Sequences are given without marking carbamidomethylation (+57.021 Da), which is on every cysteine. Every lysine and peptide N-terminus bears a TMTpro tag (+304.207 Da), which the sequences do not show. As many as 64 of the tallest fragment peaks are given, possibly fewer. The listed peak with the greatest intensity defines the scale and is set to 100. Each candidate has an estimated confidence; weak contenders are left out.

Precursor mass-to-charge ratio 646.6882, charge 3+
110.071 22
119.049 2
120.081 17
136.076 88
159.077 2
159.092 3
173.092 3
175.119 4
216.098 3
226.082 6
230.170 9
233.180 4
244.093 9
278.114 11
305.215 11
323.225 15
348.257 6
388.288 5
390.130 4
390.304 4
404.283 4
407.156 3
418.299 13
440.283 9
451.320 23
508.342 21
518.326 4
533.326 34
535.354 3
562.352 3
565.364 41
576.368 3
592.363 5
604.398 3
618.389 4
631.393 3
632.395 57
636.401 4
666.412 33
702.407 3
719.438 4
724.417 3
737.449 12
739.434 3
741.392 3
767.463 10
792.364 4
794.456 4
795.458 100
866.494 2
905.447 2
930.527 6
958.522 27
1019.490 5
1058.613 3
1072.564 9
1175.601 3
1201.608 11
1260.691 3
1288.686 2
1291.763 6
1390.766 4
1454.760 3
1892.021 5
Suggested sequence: IN(deam)VYYNEATGGK, 0.99
Elemental formula: C75[13C]14H138N16[15N]4O27 | Stretches of unproven order: none
Fragment annotation: 451.320 y(1) | 508.342 y(2) | 565.364 y(3) | 666.412 y(4) | 737.449 y(5) | 866.494 y(6) | 418.299 b(1) | 533.326 b(2) | 632.395 b(3) | 795.458 b(4) | 958.522 b(5) | 1072.564 b(6) | 1201.608 b(7) | 719.438 y(5)-H2O | 390.304 a(1) | 604.398 a(3) | 767.463 a(4) | 930.527 a(5) | 159.077 int TG | 173.092 int AT | 216.098 int TGG | 226.082 int NE-H2O | 244.093 int NE | 278.114 int YN | 407.156 int YNE | 136.076 imm Y | 305.215 intact tag

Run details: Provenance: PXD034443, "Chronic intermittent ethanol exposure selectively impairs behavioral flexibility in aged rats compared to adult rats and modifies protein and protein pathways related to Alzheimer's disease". organism=Rattus norvegicus. Proteolysis was carried out with trypsin. Instrument of acquisition: Q Exactive HF.